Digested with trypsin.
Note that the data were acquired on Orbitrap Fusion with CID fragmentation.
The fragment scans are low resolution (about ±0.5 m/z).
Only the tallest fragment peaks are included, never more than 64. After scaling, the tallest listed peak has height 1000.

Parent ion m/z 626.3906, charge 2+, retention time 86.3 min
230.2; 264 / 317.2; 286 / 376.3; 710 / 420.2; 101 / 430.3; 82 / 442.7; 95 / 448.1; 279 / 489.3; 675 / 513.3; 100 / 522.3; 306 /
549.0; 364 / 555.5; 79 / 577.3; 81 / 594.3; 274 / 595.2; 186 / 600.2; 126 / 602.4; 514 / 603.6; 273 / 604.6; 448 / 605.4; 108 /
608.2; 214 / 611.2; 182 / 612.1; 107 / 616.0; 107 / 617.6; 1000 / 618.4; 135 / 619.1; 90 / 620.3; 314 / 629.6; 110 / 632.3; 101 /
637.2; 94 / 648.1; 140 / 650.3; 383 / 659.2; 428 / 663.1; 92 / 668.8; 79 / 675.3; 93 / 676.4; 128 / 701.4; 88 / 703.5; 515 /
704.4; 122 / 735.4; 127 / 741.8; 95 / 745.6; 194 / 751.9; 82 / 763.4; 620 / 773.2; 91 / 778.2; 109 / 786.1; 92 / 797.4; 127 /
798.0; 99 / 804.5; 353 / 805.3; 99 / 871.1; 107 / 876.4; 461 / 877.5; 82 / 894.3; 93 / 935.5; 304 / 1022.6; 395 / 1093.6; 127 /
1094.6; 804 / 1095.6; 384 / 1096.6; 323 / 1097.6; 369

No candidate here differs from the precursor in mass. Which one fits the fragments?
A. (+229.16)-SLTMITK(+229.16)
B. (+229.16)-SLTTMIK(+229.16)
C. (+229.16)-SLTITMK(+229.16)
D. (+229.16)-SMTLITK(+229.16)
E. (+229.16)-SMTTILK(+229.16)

(E)

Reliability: 99%
What each peak is: 376.3 (y1), 489.3 (y2), 602.4 (y3), 703.5 (y4), 804.5 (y5), 935.5 (y6), 317.2 (b1), 448.1 (b2), 650.3 (b4), 763.4 (b5), 876.4 (b6), 430.3 (b2-H2O), 632.3 (b4-H2O), 420.2 (a2), 617.6 (p-H2O²⁺), 603.6 (y3 isotope), 704.4 (y4 isotope), 877.5 (b6 isotope)